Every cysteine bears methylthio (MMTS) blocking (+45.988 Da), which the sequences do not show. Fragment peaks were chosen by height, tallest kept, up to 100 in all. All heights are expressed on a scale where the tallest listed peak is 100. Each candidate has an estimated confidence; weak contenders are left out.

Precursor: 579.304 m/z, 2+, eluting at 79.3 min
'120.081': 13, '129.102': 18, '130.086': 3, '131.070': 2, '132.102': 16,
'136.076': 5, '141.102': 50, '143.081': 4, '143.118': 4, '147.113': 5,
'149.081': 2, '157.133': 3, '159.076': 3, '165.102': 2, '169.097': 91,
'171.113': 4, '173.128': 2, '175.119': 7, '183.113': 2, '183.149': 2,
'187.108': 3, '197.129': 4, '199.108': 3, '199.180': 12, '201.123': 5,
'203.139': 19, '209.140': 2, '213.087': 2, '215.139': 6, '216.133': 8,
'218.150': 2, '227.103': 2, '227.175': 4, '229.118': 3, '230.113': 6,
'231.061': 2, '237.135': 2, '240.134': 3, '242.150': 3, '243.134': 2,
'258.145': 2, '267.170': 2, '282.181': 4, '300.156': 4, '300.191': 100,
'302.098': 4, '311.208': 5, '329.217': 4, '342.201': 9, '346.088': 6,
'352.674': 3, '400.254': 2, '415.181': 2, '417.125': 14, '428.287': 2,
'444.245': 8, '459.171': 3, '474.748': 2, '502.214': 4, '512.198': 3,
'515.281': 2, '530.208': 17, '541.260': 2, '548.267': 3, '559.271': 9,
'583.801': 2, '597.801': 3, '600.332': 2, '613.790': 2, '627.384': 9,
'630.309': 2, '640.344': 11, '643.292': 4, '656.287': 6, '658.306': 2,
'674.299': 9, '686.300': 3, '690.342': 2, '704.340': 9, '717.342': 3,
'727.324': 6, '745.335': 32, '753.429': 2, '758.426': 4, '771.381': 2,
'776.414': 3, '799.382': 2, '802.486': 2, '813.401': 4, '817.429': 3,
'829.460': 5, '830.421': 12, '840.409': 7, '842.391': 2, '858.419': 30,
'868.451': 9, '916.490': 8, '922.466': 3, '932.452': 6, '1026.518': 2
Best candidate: SKLDDDAIPAL
Certainty: secure, 99%
Not ruled out: none found
Modified residues: none
Intensity explained: 42%
Cleavages seen: 9 of 10
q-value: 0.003
Source protein: Nucleolar protein 56 (AXG93_2415s1090, A0A176VUP9)
Location: 268-278
Species: Marchantia polymorpha
Cleavage: one end was not made by the enzyme
Residues whose order the peaks leave open: S1-K2
Assignments:
132.102  y1
199.108  b2-NH3
203.139  y2
216.133  b2
282.181  y3-H2O
300.156  int DAI
300.191  y3
302.098  int DDA
311.208  b3-H2O
329.217  b3
346.088  int DDD
415.181  int DDAI
417.125  int DDDA
444.245  b4
459.171  int LDDD
541.260  b5-H2O
559.271  b5
656.287  b6-H2O
674.299  b6
717.342  a7
727.324  b7-H2O
745.335  b7
830.421  a8
840.409  b8-H2O
858.419  b8
1026.518  b10

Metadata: The sample is from Marchantia polymorpha. Digestion enzyme: trypsin. Instrument: Orbitrap Exploris 480, HCD.